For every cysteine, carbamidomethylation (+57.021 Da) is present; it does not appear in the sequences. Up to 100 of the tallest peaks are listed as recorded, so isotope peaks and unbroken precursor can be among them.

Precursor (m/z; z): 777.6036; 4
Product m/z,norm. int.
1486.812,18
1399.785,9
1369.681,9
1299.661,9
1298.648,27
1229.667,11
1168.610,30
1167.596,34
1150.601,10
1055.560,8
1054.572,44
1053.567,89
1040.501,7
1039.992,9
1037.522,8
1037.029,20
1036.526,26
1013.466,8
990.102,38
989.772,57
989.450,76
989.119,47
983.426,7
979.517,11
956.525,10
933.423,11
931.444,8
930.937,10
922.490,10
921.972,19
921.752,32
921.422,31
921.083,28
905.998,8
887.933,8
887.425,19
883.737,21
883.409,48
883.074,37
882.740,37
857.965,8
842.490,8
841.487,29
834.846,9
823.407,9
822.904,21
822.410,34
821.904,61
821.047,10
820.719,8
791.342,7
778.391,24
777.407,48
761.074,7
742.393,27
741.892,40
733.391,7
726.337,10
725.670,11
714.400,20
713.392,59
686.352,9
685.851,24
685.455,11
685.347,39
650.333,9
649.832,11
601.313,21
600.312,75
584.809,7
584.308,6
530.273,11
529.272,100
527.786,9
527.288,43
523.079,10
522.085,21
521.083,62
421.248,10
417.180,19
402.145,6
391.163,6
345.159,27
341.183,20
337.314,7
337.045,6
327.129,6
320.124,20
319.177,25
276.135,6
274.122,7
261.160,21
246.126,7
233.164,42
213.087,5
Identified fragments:
| m/z | ion |
|---|---|
| 529.272 | y4 |
| 1053.567 | y9 |
| 989.450 | y25(3+) iso1 |
| 600.312 | y5 |
| 821.904 | y14(2+) |
| 713.392 | y6 |
| 883.409 | y22(3+) iso2 |
| 989.119 | y25(3+) |
| 1054.572 | y9 iso1 |
| 527.288 | y9(2+) |
| 741.892 | y13(2+) |
| 685.347 | y12(2+) |
| 883.074 | y22(3+) iso1 |
| 882.740 | y22(3+) |
| 822.410 | y14(2+) iso1 |
| 1167.596 | y10 |
| 921.752 | y23(3+) iso2 |
| 921.422 | y23(3+) iso1 |
| 1168.610 | y10 iso1 |
| 841.487 | y7 |
| 921.083 | y23(3+) |
| 1298.648 | y11 |
| 345.159 | int. CLA |
| 742.393 | y13(2+) iso1 |
| 685.851 | y12(2+) iso1 |
| 883.737 | y22(3+) iso3 |
| 601.313 | y5 iso1 |
| 320.124 | int. GFD |
| 714.400 | y6 iso1 |
| 341.183 | int. PDK |
| 887.425 | y15(2+) |
| 649.832 | y11(2+) |
| 725.670 | y19(3+) |
| 530.273 | y4 iso1 |
| 933.423 | b8 |
| 930.937 | y16(2+) |
| 821.047 | y21(3+) iso1 |
| 421.248 | y7(2+) |
| 956.525 | y8 |
| 527.786 | y9(2+) iso1 |
| 686.352 | y12(2+) iso2 |
| 650.333 | y11(2+) iso1 |
| 1299.661 | y11 iso1 |
| 1369.681 | y12 |
| 931.444 | y16(2+) iso1 |
| 820.719 | y21(3+) |
| 842.490 | y7 iso1 |
| 887.933 | y15(2+) iso1 |
| 584.809 | y10(2+) iso1 |
| 246.126 | int. CL-28 |
| 274.122 | int. CL |
| 584.308 | y10(2+) |
| 391.163 | int. AGFD |
| 276.135 | int. AGF |
| 327.129 | int. NPD |
| 402.145 | int. PGCS |
| 213.087 | int. PD |
ID: AAGFDWREPGCSMCLAMNPDKLAPQER
Estimated probability: 0.99
Chemical formula: C131H203N39O41S4 | Precursor mass error: -0.9 ppm | Protein match: 3-isopropylmalate dehydratase large subunit (leuC, B8GY66) | Organism: Caulobacter vibrioides

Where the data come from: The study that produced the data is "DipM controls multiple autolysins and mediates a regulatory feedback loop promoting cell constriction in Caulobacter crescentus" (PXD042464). Species of origin: Caulobacter vibrioides. The enzyme used for digestion was trypsin. Acquisition: HCD on Q Exactive Plus.